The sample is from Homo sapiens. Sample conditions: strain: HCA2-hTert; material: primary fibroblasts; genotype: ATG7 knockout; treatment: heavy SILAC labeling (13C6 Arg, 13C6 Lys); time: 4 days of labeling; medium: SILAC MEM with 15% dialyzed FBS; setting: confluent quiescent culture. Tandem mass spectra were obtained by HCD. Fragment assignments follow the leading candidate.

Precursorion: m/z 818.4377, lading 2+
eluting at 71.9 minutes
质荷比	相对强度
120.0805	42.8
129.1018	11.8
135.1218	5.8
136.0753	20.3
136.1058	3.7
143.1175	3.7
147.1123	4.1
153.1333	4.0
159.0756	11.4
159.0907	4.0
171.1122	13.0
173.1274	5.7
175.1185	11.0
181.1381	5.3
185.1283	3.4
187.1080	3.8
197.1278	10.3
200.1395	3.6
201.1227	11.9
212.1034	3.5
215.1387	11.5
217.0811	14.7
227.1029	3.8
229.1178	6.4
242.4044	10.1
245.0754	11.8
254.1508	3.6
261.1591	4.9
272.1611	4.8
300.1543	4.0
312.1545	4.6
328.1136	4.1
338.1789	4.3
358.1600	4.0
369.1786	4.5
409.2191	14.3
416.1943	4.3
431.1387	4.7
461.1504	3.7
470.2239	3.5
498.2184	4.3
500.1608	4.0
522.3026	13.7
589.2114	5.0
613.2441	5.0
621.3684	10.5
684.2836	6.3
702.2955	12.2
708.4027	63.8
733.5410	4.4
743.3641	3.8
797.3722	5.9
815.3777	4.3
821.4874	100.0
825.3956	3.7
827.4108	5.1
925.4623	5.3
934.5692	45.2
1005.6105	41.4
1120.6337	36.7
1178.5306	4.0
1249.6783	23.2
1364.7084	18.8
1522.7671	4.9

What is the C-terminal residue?
Residue: arginine (R).

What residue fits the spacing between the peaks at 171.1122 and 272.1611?
Between the peaks lies a gap of 101.0489, matching threonine (T), for which the residue mass is 101.0477.

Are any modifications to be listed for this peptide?
The answer is no.

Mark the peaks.
175.1185  y1 +R
338.1789  y2 +Y
409.2191  y3 +A
522.3026  y4 +L
621.3684  y5 +V
708.4027  y6 +S
821.4874  y7 +I
934.5692  y8 +I
1005.6105  y9 +A
1120.6337  y10 +D
1249.6783  y11 +E
1364.7084  y12 +D
1522.7671  y14 +GT
171.1122  b2 +LG
272.1611  b3 +T
702.2955  b7
815.3777  b8 +I
254.1508  b3-H2O
369.1786  b4-H2O
498.2184  b5-H2O
613.2441  b6-H2O
684.2836  b7-H2O
797.3722  b8-H2O
143.1175  a2
159.0756  int GT
173.1274  int IS-CO
185.1283  int AI
187.1080  int SV
201.1227  int IS
217.0811  int TD
245.0754  int DE
300.1543  int DAI
431.1387  int DEDA
461.1504  int TDED
136.0753  imm(Y)

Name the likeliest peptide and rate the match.
LGTDEDAIISVLAYR
Confidence: secure, 99%
Alternative assignments: none in contention